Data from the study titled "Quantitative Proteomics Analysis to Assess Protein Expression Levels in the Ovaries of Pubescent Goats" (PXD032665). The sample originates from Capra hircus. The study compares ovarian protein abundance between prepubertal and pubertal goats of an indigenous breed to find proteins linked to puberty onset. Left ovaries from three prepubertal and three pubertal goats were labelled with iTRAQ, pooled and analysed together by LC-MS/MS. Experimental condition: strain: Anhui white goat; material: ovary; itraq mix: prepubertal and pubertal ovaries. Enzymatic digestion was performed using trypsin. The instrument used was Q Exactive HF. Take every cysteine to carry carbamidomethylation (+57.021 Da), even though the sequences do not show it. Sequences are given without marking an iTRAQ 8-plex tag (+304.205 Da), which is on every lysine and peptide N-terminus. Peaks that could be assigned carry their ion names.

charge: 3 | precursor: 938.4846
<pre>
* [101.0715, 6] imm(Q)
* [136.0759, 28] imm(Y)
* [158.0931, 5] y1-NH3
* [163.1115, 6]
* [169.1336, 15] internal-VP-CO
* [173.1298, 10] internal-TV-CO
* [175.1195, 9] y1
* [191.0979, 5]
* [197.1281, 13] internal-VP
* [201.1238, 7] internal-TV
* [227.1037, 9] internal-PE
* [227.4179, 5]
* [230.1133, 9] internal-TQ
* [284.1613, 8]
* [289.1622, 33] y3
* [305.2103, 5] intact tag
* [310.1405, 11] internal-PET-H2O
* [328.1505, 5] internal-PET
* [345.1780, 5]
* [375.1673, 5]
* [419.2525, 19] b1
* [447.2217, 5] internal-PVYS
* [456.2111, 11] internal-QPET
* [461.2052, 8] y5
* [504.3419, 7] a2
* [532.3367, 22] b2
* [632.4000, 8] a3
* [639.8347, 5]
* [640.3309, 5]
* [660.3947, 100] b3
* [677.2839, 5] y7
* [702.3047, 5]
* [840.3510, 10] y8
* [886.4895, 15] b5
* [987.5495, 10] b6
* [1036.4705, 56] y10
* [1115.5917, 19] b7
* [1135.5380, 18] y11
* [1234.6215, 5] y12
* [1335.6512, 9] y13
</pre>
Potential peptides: {"NLQPETQYTVTVVPVYSEGDGGR": "90%"}
Modifications: only the fixed ones | Elemental formula: C116[13C]7H193N32[15N]O42 | Calculated monoisotopic mass: 2812.4186 Da | Error: +4.7 ppm | Intensity explained: 91%